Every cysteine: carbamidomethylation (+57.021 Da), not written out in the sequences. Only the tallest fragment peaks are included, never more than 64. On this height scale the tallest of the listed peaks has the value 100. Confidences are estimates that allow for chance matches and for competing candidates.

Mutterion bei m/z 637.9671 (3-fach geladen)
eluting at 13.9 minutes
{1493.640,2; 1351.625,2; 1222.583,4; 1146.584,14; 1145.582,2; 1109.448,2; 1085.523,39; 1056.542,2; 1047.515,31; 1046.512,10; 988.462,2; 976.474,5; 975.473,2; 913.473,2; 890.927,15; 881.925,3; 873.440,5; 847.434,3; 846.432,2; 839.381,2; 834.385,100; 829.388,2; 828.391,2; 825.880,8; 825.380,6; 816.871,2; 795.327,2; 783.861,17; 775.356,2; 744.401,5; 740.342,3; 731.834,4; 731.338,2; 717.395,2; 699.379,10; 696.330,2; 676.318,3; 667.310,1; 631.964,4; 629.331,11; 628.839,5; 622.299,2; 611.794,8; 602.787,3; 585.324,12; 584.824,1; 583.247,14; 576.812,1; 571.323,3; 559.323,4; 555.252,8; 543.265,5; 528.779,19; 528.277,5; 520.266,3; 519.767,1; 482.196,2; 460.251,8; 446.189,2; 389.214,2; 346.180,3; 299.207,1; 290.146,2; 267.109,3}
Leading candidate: MITSQEHPDEGQVAVDR [confident]
Molecular formula: C78H126N24O30S; Calculated mass: 1910.8792 Da; Precursor mass error: +0.1 ppm; Cleavages seen: 14 of 16; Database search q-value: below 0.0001; Species: Myxococcus xanthus
Fragment annotation:
{1493.640,2 <unassigned>; 1351.625,2 <y12>; 1222.583,4 <y11>; 1146.584,14 <unassigned>; 1145.582,2 <unassigned>; 1109.448,2 <unassigned>; 1085.523,39 <y10>; 1056.542,2 <unassigned>; 1047.515,31 <unassigned>; 1046.512,10 <unassigned>; 988.462,2 <y9>; 976.474,5 <unassigned>; 975.473,2 <unassigned>; 913.473,2 <unassigned>; 890.927,15 <y16^2+>; 881.925,3 <y16-18^2+>; 873.440,5 <y8>; 847.434,3 <unassigned>; 846.432,2 <unassigned>; 839.381,2 <unassigned>; 834.385,100 <y15^2+>; 829.388,2 <unassigned>; 828.391,2 <unassigned>; 825.880,8 <y15-17^2+>; 825.380,6 <y15-18^2+>; 816.871,2 <unassigned>; 795.327,2 <unassigned>; 783.861,17 <y14^2+>; 775.356,2 <unassigned>; 744.401,5 <y7>; 740.342,3 <y13^2+>; 731.834,4 <y13-17^2+>; 731.338,2 <y13-18^2+>; 717.395,2 <unassigned>; 699.379,10 <unassigned>; 696.330,2 <unassigned>; 676.318,3 <y12^2+>; 667.310,1 <y12-18^2+>; 631.964,4 <parent-18^3+>; 629.331,11 <unassigned>; 628.839,5 <unassigned>; 622.299,2 <unassigned>; 611.794,8 <y11^2+>; 602.787,3 <y11-18^2+>; 585.324,12 <unassigned>; 584.824,1 <unassigned>; 583.247,14 <unassigned>; 576.812,1 <unassigned>; 571.323,3 <unassigned>; 559.323,4 <y5>; 555.252,8 <unassigned>; 543.265,5 <y10^2+>; 528.779,19 <unassigned>; 528.277,5 <unassigned>; 520.266,3 <unassigned>; 519.767,1 <unassigned>; 482.196,2 <int(SQEH)>; 460.251,8 <y4>; 446.189,2 <int(TSQE)>; 389.214,2 <y3>; 346.180,3 <b3>; 299.207,1 <unassigned>; 290.146,2 <y2>; 267.109,3 <int(EH)>}

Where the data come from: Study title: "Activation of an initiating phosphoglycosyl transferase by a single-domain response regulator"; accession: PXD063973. This one is from Myxococcus xanthus DK 1622. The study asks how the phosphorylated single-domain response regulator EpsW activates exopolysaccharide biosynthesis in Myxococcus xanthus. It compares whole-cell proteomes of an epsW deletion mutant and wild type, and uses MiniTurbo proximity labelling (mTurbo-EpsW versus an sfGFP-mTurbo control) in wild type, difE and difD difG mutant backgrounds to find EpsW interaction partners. Sample details: strain: DK1622 background; material: cells. The proteins underwent trypsin digestion. Instrument: Orbitrap Exploris 480; fragmentation: HCD.